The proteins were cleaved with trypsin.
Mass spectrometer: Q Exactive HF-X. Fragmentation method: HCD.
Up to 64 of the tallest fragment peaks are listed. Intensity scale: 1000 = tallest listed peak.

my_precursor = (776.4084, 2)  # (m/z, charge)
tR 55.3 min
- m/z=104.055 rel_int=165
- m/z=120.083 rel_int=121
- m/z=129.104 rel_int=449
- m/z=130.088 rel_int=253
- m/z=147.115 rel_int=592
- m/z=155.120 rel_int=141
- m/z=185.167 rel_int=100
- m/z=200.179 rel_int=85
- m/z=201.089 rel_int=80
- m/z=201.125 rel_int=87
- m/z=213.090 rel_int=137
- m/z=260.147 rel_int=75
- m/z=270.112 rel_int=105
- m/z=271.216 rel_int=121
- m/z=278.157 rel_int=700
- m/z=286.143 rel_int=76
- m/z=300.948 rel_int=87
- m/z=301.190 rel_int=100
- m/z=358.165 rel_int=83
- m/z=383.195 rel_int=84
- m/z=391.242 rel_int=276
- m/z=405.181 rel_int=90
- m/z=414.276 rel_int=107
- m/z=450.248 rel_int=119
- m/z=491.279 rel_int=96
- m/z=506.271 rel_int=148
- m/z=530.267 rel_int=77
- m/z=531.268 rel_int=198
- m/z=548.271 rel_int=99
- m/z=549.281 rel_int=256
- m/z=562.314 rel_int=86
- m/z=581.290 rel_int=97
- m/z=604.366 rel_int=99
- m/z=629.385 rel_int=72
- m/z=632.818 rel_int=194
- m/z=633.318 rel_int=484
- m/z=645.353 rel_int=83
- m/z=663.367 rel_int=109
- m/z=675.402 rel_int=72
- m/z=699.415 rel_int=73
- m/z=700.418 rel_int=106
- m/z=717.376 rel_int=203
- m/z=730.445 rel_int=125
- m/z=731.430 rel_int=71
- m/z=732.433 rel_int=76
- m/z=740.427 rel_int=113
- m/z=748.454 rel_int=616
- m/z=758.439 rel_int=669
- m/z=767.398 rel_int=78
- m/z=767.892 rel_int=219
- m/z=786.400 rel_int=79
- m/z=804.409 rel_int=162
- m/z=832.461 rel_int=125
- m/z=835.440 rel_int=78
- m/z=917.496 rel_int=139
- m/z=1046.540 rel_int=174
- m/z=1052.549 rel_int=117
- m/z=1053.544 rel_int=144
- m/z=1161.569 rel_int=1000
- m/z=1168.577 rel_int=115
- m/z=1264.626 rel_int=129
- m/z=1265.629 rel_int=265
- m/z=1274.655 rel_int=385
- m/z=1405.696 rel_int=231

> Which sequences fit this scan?
RVNAFESIEDIMK [secure]

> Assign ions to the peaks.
[(147.115, "y1"), (278.157, "y2"), (391.242, "y3"), (506.271, "y4"), (835.440, "y7"), (717.376, "b6"), (804.409, "b7"), (917.496, "b8"), (1046.540, "b9"), (1161.569, "b10"), (581.290, "b10++"), (1274.655, "b11"), (1405.696, "b12"), (129.104, "y1-H2O"), (130.088, "y1-NH3"), (260.147, "y2-H2O"), (786.400, "b7-H2O"), (450.248, "b8-H2O++"), (767.398, "prec-H2O++"), (767.892, "prec-NH3++"), (201.125, "internal SI"), (358.165, "internal IED"), (104.055, "imm(M)"), (120.083, "imm(F)")]

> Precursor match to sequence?
Calculated m/z: 776.3954; error: +16.7 ppm.